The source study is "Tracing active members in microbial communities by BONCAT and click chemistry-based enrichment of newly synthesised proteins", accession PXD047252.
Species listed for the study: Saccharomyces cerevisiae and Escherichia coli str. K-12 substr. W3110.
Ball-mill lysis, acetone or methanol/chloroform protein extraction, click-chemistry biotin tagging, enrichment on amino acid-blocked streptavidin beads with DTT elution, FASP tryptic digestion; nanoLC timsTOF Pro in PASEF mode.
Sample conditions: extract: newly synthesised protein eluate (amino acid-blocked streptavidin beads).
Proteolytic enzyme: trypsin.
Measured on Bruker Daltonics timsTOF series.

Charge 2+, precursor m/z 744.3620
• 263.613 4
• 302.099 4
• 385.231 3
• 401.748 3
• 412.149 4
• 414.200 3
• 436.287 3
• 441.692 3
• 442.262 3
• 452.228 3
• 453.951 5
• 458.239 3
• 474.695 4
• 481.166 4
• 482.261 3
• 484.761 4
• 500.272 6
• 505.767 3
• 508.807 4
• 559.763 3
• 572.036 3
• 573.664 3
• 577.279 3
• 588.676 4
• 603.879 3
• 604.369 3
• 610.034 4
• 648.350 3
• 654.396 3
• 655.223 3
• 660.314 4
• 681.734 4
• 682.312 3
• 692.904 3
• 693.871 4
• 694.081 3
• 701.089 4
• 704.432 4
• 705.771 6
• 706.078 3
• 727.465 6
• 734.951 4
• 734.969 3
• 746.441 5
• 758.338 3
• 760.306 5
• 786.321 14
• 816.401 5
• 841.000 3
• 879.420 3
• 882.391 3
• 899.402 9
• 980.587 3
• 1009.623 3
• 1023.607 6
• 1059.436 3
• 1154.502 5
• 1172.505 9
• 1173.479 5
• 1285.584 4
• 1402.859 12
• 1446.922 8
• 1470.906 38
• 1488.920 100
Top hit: GDEAGDQLLSDALAL
Certainty: leaning, 75%
Neutral mass: 1486.709 Da
Fragment annotation:
ion	m/z
b8	786.321
b9	899.402
b12	1172.505
b12-H2O	1154.502
b13	1285.584
b3	302.099
b5-H2O	412.149
b7-H2O	655.223
b9-NH3	882.391